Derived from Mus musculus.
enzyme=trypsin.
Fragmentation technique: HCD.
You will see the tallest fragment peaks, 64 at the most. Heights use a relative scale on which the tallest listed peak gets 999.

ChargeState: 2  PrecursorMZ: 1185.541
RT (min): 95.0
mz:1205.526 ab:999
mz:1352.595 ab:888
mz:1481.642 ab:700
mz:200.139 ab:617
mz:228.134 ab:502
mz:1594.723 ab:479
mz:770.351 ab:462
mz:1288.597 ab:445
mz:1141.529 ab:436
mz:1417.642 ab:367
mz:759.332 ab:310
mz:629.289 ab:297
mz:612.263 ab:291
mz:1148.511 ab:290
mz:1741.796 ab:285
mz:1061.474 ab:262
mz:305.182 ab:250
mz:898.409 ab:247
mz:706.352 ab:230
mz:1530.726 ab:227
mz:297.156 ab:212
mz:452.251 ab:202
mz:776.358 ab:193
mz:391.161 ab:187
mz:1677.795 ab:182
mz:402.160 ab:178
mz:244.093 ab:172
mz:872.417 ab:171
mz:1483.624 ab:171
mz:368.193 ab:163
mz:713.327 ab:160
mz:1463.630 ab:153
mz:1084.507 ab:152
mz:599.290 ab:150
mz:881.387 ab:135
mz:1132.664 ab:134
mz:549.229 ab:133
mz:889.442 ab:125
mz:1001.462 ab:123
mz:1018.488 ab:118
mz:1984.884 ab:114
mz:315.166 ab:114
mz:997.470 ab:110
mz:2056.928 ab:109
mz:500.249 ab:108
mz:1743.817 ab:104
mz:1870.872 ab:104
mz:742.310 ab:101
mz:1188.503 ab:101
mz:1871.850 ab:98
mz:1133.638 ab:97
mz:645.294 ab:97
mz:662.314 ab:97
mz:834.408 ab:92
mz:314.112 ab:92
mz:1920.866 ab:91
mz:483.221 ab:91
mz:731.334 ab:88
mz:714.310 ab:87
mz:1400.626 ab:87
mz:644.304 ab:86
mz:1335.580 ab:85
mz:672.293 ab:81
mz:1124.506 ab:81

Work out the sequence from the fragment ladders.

A precursor at m/z 1185.541 with charge 2+ means a neutral mass of 2369.067 Da.

y series (read from the C-terminus; start 19.018, water plus a proton):
y ion 305.182: +286.164 = an unread stretch
y ion 452.251: +147.069 = F
y ion 599.290: +147.039 = M(+15.99)
y ion 713.327: +114.037 = N
y ion 770.351: +57.024 = G
y ion 898.409: +128.058 = Q
y ion 1061.474: +163.065 = Y
y ion 1148.511: +87.037 = S
y ion 1205.526: +57.015 = G
y ion 1352.595: +147.069 = F
y ion 1481.642: +129.047 = E
y ion 1594.723: +113.081 = L/I
y ion 1741.796: +147.073 = F
y ion 1984.884: +243.088 = maybe D + Q, or E + N, or G + W; order not shown
Gap between the last y ion and the whole peptide (MH+): 385.19 = an unread stretch

b series, read from the N-terminus, starting from a proton (1.007):
b2 228.134: +227.127 = maybe A + R, or L/I + N, or Q + V; order not shown
b3 315.166: +87.032 = S
b5 500.249: +185.083 = maybe A + N, or G + Q; order not shown
b6 629.289: +129.040 = E
b7 776.358: +147.069 = F
b8 889.442: +113.084 = L/I
b9 1018.488: +129.046 = E

b 315.166 plus y 1984.884 differs from the neutral mass plus two protons by 71.03 = A
b 500.249 plus y 1984.884 differs from the neutral mass plus two protons by 114.05 = N

Together the steps give (227.127 Da)SANEFLEFGSYQGNM[Oxidation]F(286.164 Da), with each open stretch written as its mass. Mass does not tell L from I, so L stands for either.

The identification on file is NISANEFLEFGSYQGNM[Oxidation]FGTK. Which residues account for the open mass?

- NI: calculated 227.127, observed 227.127
- GTK: calculated 286.164, observed 286.164
Whole peptide: calculated 2369.063 Da, measured 2369.067.

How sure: 99%
Peak labels:
ion	m/z
a2	200.139
b2	228.134
internal NE	244.093
b3-H2O	297.156
y3	305.182
b3	315.166
b4-H2O	368.193
internal NEF	391.161
internal SANE	402.160
y4	452.251
b5-NH3	483.221
b5	500.249
y5	599.290
b6-NH3	612.263
b6	629.289
y7-CH4SO	706.352
y6	713.327
b7-NH3	759.332
y7	770.351
b7	776.358
y8-CH4SO	834.408
b8-NH3	872.417
y8-NH3	881.387
b8	889.442
y8	898.409
y9-CH4SO	997.470
b9-NH3	1001.462
b9	1018.488
y9	1061.474
y10-CH4SO	1084.507
y11-CH4SO	1141.529
y10	1148.511
y11-NH3	1188.503
y11	1205.526
y12-CH4SO	1288.597
y12-NH3	1335.580
y12	1352.595
y13-CH4SO	1417.642
y13-H2O	1463.630
y13	1481.642
y14-CH4SO	1530.726
y14	1594.723
y15-CH4SO	1677.795
y15	1741.796
y17	1984.884